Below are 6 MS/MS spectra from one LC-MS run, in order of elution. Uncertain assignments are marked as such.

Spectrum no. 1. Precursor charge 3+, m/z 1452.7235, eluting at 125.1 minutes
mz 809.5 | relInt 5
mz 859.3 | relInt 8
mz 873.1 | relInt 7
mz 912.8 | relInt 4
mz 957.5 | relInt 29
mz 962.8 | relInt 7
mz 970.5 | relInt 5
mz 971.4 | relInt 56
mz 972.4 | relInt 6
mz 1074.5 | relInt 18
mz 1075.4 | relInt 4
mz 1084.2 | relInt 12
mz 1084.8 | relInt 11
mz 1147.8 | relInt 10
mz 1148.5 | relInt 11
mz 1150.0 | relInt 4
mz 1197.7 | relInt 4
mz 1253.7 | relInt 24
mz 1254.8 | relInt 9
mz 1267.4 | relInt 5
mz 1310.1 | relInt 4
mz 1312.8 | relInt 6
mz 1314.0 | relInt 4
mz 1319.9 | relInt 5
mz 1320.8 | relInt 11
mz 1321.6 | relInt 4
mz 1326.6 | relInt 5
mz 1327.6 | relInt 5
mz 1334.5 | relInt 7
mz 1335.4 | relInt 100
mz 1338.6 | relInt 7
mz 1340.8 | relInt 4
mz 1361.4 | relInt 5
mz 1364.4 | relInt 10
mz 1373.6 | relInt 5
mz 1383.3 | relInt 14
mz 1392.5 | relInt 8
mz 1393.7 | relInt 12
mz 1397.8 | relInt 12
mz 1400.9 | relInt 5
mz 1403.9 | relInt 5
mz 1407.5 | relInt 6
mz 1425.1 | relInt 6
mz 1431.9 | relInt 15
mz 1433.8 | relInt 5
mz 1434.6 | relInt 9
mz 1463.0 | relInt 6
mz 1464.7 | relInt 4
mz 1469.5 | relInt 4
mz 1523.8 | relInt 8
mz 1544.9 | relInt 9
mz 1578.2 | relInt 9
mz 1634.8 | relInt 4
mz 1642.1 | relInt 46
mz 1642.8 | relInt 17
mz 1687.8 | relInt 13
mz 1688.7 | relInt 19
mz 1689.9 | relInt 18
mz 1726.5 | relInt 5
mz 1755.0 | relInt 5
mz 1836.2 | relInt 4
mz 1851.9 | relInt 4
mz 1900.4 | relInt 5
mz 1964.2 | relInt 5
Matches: {"[TMT6plex]-RIGRFGYGYGPYQPVPEQ[Deamidated]PLYPQPYQPQYQQYTF": 0.20, "[TMT6plex]-RIGR[Deamidated]FGYGYGPYQPVPEQPLYPQPYQPQYQQYTF": 0.15, "[TMT6plex]-R[Deamidated]IGRFGYGYGPYQPVPEQPLYPQPYQPQYQQYTF": 0.15, "[TMT6plex]-RIGRFGYGYGPYQPVPEQPLYPQPYQPQYQQYTF picked at isotope +1": 0.10}
What each peak is, assuming the first: 873.1 is b13 2+; 971.4 is b15 2+; 1074.5 is y8; 1075.4 is y8 iso1; 1084.2 is b17 2+; 1148.5 is b18 2+; 1253.7 is b20 2+; 1335.4 is b21 2+; 1364.4 is b32 3+; 1397.8 is b33 3+; 1578.2 is b25 2+; 1642.1 is b26 2+; 1687.8 is y13; 1836.2 is b29 2+

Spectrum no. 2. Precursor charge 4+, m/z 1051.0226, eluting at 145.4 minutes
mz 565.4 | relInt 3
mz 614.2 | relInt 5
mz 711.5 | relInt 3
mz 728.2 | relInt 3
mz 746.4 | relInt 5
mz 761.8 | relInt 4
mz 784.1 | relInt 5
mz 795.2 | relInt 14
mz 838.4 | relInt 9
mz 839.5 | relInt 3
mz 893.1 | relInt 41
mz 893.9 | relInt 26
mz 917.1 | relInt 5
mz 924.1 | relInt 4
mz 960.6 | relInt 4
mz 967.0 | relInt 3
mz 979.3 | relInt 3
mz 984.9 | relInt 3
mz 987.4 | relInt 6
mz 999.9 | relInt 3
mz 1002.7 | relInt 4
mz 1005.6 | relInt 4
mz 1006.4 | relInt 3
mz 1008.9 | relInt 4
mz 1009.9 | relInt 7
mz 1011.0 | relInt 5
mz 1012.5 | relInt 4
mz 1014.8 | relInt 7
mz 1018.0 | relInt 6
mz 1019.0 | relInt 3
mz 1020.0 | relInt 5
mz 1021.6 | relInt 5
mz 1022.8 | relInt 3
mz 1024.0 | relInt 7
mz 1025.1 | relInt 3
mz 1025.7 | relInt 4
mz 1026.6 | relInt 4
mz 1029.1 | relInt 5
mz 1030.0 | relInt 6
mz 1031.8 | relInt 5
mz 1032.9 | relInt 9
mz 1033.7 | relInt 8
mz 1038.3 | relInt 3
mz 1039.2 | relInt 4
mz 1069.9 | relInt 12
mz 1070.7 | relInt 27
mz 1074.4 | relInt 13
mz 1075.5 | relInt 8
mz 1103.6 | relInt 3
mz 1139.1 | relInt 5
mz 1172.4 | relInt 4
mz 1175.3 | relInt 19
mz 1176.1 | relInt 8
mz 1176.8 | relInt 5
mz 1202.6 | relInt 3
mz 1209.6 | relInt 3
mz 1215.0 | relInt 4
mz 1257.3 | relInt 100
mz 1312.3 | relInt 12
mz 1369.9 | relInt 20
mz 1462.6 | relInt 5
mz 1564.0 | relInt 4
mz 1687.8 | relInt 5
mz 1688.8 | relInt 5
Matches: {"[TMT6plex]-IGRFGYGYGPYQPVPEQPLYPQPYQPQYQQYTF picked at isotope +2": 0.85}
Mods: a TMT 6/10/11-plex tag on the N-terminus
Monoisotopic mass: 4198.0468 Da
From protein: Statherin (STATH, P02808)
Stretches of unproven order: I1-Q12, P13-V14, P15-Q17, P18-L19, P21-Q22, P23-Y24, P26-F33
What each peak is: 795.2 is b12 2+; 893.1 is b14 2+; 1069.9 is b17 2+; 1074.4 is y8; 1075.5 is y8 iso1; 1175.3 is b19 2+; 1202.6 is y9; 1462.6 is y11; 1687.8 is y13; 1688.8 is y13 iso1

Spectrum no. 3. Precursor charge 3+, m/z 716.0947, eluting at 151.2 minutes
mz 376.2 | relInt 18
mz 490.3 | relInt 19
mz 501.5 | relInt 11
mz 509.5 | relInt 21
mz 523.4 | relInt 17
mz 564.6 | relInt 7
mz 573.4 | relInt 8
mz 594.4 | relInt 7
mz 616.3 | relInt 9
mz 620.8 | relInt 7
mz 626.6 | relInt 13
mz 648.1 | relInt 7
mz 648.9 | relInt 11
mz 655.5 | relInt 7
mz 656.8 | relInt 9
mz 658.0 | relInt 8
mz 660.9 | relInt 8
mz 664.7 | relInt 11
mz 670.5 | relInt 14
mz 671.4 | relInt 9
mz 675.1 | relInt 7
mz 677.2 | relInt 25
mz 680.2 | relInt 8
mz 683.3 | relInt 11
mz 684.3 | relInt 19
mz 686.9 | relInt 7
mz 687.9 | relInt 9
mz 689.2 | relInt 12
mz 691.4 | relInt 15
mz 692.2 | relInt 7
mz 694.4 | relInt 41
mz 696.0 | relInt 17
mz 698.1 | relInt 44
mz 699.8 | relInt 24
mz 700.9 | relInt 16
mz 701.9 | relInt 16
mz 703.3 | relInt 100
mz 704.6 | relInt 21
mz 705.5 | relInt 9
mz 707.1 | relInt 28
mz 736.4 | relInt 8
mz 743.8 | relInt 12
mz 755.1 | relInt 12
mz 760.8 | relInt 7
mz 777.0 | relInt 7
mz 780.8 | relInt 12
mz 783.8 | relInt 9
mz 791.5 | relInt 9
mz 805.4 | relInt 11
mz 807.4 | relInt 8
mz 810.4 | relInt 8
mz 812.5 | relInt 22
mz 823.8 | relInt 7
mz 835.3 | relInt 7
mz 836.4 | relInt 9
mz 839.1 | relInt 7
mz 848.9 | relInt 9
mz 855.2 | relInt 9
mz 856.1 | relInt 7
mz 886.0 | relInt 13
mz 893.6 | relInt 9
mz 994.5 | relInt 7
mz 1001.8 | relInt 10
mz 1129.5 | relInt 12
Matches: no reliable match

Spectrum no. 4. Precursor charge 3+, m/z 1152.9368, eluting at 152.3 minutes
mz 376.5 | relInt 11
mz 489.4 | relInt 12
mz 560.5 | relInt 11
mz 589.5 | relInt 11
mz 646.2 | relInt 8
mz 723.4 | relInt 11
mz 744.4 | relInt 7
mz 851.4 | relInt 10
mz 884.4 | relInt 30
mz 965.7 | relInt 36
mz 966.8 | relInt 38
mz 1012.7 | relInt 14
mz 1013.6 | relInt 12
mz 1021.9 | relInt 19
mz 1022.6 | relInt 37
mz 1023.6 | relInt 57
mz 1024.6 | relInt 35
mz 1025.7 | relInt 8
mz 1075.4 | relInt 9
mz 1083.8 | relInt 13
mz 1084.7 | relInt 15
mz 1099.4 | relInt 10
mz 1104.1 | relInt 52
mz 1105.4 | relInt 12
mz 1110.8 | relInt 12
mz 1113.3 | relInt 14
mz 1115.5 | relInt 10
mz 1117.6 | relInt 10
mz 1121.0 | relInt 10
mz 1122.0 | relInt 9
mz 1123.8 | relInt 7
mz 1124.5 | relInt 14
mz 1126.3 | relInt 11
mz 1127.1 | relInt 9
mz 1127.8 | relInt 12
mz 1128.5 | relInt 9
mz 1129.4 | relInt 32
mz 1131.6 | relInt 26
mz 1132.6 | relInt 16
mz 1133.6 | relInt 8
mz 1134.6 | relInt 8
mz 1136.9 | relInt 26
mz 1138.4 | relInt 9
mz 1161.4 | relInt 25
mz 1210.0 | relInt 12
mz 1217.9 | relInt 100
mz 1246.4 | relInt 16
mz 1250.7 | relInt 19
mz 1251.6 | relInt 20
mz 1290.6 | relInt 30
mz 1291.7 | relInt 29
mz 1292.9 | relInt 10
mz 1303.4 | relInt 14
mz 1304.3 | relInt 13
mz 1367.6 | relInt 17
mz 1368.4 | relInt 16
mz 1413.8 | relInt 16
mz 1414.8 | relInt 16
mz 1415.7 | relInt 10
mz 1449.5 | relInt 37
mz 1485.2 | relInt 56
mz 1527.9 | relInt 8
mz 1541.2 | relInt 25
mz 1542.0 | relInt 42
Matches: {"[TMT6plex]-THYIVGYN[Deamidated]LPSYEYLYNLGDQYALK[TMT6plex]": 0.80}
What each peak is: 376.5 is y1; 489.4 is y2; 560.5 is y3; 646.2 is b9 2+; 723.4 is y4; 744.4 is b4; 851.4 is y5; 884.4 is b13 2+; 965.7 is b14 2+; 966.8 is y6; 1022.6 is b15 2+; 1023.6 is y7; 1024.6 is y7 iso1; 1083.8 is y16 2+; 1104.1 is b16 2+; 1136.9 is y8; 1161.4 is b17 2+; 1217.9 is b18 2+; 1246.4 is b19 2+; 1250.7 is y9; 1367.6 is b21 2+; 1413.8 is y10 or y22 2+; 1449.5 is b22 2+; 1485.2 is b23 2+; 1541.2 is b24 2+

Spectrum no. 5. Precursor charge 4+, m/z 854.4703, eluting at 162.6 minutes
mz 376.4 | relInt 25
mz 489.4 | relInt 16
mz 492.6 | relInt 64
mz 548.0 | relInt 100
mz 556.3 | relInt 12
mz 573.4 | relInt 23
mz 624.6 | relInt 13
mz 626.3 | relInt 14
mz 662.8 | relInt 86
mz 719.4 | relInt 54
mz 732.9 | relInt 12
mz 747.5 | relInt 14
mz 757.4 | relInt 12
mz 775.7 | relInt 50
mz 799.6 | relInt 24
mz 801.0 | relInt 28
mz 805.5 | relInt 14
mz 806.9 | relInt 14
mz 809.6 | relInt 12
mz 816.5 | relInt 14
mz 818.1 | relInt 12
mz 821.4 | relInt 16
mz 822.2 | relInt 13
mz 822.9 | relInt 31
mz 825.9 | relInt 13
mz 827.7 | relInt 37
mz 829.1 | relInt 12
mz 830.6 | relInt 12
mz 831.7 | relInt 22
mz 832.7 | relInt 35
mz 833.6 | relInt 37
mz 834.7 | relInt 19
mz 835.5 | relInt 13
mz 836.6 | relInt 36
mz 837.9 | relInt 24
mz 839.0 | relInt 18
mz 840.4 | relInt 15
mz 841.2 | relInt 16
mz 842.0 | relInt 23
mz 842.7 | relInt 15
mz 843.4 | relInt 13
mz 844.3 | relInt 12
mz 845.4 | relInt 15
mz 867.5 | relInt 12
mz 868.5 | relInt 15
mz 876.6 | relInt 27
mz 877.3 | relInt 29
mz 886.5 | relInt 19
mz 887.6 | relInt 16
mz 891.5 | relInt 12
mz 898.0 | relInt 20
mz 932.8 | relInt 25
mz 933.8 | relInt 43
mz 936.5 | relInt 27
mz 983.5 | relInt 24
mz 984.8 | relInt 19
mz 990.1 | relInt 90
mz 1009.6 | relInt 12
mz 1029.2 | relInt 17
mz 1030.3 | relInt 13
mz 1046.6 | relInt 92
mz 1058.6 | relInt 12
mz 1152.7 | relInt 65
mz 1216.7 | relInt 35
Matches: {"[TMT6plex]-NLSSDDAN[Deamidated]VLVWHALLLPDQPPYHLK[TMT6plex]": 0.50, "[TMT6plex]-N[Deamidated]LSSDDANVLVWHALLLPDQPPYHLK[TMT6plex]": 0.35}
From protein: Ubiquitin/ISG15-conjugating enzyme E2 L6 (UBE2L6, O14933)
What each peak is, assuming the first: 376.4 is y1; 489.4 is y2; 492.6 is y6 2+; 624.6 is y14 3+; 626.3 is y3; 662.8 is y9 2+; 757.4 is y17 3+; 775.7 is y11 2+; 877.3 is b14 2+; 886.5 is y5; 933.8 is b15 2+; 936.5 is y14 2+; 983.5 is y6; 990.1 is b16 2+; 1029.2 is y15 2+; 1046.6 is b17 2+; 1152.7 is b19 2+; 1216.7 is b20 2+

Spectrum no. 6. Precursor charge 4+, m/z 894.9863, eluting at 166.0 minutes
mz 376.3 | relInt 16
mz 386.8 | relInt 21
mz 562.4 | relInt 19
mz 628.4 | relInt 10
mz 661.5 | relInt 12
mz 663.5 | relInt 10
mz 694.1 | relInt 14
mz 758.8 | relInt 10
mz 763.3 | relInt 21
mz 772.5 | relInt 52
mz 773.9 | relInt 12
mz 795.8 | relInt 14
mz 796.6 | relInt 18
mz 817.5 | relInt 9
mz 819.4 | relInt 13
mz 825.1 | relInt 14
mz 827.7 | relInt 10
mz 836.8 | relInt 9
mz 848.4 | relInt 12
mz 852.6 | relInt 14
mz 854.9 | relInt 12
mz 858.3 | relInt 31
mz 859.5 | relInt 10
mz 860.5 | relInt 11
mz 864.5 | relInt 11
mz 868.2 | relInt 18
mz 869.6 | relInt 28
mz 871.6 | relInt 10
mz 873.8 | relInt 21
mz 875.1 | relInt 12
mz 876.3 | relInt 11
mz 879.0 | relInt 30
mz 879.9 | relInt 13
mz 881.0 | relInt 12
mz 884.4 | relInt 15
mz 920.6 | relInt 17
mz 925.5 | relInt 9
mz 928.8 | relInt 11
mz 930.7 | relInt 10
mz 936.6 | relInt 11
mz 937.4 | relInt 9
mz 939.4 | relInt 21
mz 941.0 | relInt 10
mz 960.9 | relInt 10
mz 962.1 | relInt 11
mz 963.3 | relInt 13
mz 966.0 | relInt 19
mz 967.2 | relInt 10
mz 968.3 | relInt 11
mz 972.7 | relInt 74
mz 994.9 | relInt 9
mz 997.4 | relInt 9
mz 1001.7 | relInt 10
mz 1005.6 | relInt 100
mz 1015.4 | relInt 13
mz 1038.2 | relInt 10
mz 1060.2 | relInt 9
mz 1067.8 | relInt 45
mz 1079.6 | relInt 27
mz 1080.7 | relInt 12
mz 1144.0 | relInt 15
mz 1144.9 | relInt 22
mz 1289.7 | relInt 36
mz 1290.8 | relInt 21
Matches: {"[TMT6plex]-AYYLEPLPLPPEDEEPPAPTLLEPEK[Acetyl]K[TMT6plex] picked at isotope +1": 0.90}
Mods: a TMT 6/10/11-plex tag on the N-terminus, acetylation on K26 and a TMT 6/10/11-plex tag on K27
Monoisotopic mass: 3574.9104 Da
From protein: Mediator of RNA polymerase II transcription subunit 12 (MED12, Q93074)
Stretches of unproven order: A1-E5, P6-L7, P8-L9, P10-D13, E15-A18, P19-E23, P24-K26
What each peak is: 376.3 is y1; 386.8 is y4 2+; 663.5 is y9 2+; 772.5 is y4; 860.5 is y13 2+; 864.5 is b13 2+; 869.6 is b5; 884.4 is y5-NH3; 1038.2 is y16-H2O 2+ or y25 3+; 1079.6 is b7; 1080.7 is b7 iso1; 1144.0 is y18 2+; 1289.7 is b9; 1290.8 is b9 iso1

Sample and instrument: Sampled organism(s): Homo sapiens. Cell lysates digested, acetyl-lysine peptides enriched with an antibody, TMT-10plex labelled with a pooled bridge channel, analysed by LC-MS/MS on an Orbitrap Fusion. Sample conditions: material: cells; health: high grade serous ovarian cancer; extract: acetyl-lysine peptide enrichment (acetylome); multiplexed conditions: cell line pairs (platinum-sensitive and resistant), carboplatin 8 h, 24 h or vehicle, plus bridge channel. Enzyme: trypsin. Fragmentation by CID; spectra measured on Orbitrap Fusion. Fragment masses are of low resolution, good to about 0.5 m/z.